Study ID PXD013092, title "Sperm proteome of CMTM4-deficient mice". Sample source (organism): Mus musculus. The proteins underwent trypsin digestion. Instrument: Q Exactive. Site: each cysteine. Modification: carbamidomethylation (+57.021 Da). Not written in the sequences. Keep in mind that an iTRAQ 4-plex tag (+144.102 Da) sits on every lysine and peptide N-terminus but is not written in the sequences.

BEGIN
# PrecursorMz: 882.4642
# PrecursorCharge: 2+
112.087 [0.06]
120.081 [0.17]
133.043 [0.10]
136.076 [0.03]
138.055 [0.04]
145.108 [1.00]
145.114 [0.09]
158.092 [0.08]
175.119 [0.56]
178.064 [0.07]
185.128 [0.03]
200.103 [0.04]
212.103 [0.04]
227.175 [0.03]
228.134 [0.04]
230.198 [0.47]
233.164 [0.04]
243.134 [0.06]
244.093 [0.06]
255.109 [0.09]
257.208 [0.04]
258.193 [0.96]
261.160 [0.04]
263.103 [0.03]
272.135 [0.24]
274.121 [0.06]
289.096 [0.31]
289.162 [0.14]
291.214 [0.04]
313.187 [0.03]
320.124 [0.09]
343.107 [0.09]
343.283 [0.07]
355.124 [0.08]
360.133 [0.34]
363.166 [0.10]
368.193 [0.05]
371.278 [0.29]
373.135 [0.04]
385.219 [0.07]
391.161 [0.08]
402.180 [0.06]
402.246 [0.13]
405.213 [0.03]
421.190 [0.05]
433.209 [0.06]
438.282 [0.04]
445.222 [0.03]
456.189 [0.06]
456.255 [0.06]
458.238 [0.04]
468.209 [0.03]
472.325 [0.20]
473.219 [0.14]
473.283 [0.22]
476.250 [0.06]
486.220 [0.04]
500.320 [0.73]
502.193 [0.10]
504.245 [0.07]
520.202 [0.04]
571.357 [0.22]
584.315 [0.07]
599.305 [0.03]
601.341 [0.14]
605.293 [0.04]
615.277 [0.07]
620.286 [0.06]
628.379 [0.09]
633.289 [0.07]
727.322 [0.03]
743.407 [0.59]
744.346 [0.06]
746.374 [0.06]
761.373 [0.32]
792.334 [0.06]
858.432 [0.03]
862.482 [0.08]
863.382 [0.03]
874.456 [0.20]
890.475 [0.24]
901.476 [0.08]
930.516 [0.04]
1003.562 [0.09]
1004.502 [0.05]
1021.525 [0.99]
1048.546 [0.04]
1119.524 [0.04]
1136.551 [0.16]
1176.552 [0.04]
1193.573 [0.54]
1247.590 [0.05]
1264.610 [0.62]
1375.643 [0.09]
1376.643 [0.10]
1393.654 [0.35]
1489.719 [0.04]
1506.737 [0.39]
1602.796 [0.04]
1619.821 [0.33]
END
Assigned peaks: 112.087 [immonium R-NH3], 120.081 [immonium F], 133.043 [immonium C(cam)], 145.108 [intact tag], 158.092 [y1-NH3], 175.119 [y1], 185.128 [internal AL], 200.103 [internal QA], 228.134 [internal LN], 230.198 [a1], 233.164 [internal FI-CO], 243.134 [internal LE], 244.093 [internal AGD], 258.193 [b1], 261.160 [internal FI], 263.103 [internal DF], 272.135 [y2-NH3], 274.121 [internal IC], 289.096 [internal CQ], 289.162 [y2], 313.187 [internal QAL], 320.124 [internal GDF], 343.283 [a2], 360.133 [internal CQA], 371.278 [b2], 373.135 [internal EAGD], 385.219 [y3-NH3], 391.161 [internal AGDF], 402.180 [internal ICQ], 402.246 [y3], 421.190 [internal FIC], 433.209 [internal GDFI], 456.255 [y4-NH3], 472.325 [a3], 473.219 [internal ICQA], 473.283 [y4], 500.320 [b3], 571.357 [b4], 584.315 [y5-NH3], 601.341 [y5], 628.379 [b5], 743.407 [b6], 744.346 [y6-NH3], 761.373 [y6], 862.482 [a7], 874.456 [y7], 890.475 [b7], 1003.562 [b8], 1004.502 [y8-NH3], 1021.525 [y8], 1119.524 [y9-NH3], 1136.551 [y9], 1176.552 [y10-NH3], 1193.573 [y10], 1247.590 [y11-NH3], 1264.610 [y11], 1375.643 [y12-H2O], 1376.643 [y12-H2O M+1], 1393.654 [y12], 1489.719 [y13-NH3], 1506.737 [y13]
Proposed peptide: LLEAGDFICQALNR
Estimated probability: 99%
Mods: only the fixed ones | Theoretical neutral mass: 1762.9158 Da | Precursor mass error: -1.1 ppm | Backbone bonds with an ion: 13 of 13 | Protein: Hydroxymethylglutaryl-CoA lyase, mitochondrial (Hmgcl, P38060) | Observed mass: 1762.914 Da | Order not shown by the fragments: none